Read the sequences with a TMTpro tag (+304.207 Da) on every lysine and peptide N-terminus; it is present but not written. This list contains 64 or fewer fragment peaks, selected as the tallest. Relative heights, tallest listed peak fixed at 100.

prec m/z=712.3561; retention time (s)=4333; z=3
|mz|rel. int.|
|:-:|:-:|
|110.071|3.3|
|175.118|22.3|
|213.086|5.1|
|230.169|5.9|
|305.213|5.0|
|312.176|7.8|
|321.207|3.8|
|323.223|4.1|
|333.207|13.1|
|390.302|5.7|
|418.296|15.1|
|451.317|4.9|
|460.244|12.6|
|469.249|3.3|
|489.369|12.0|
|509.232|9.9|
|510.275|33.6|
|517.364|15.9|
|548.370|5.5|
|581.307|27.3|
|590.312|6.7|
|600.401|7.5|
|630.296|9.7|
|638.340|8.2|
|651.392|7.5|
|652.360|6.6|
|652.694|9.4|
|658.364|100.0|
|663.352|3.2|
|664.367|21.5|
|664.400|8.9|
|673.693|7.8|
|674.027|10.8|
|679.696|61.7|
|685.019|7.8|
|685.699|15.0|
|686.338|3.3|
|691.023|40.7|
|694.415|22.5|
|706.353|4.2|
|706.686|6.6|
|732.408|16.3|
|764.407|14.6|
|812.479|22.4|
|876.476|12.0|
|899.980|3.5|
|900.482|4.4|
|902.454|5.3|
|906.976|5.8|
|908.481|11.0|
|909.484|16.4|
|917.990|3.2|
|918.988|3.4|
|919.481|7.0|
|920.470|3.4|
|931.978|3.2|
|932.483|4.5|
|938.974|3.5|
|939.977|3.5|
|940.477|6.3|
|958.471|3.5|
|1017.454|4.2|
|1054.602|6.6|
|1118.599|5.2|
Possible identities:
1. IVM(ox)PDLEPSRS(ph)PTHR [0.95]
2. IVM(ox)PDLEPS(ph)RSPTHR [0.05]
The peaks do not settle the modification site.
Modifications: oxidation on M3 and phosphorylation on S11; Calculated mass: 2134.0567 Da; Precursor mass error: -4.8 ppm; Observed mass: 2134.046 Da; Residues the ladder does not order: P4-D5, L6-E7, P8-S11, P12-T13
Identified fragments, assuming the first:
- parent-H3PO4^3+, 679.696
- parent-CH4SO^3+, 691.023
- y4, 510.275
- y10-H3PO4^2+, 581.307
- b5-CH4SO, 812.479
- y1, 175.118
- b2, 517.364
- b1, 418.296
- b11-H3PO4^2+, 764.407
- y8-H3PO4^2+, 460.244
- b5, 876.476
- a2, 489.369
- y8^2+, 509.232
- y10^2+, 630.296
- b3, 664.400
- y2, 312.176
- b3-CH4SO, 600.401
- y8-H3PO4, 919.481
- parent-NH3^3+, 706.686
- b7-CH4SO, 1054.602
- a1, 390.302
- b7, 1118.599
- int(PD), 213.086
- intact tag, 305.213
- b14-H3PO4^2+ isotope, 932.483
- y8, 1017.454
- parent-H2O^3+, 706.353
- immonium H, 110.071
- b14-H3PO4^2+, 931.978

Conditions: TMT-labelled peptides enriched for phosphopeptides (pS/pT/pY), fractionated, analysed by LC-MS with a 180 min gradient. Conditions of this sample: fraction: 5. The proteins underwent trypsin digestion. Tandem mass spectra were obtained by HCD.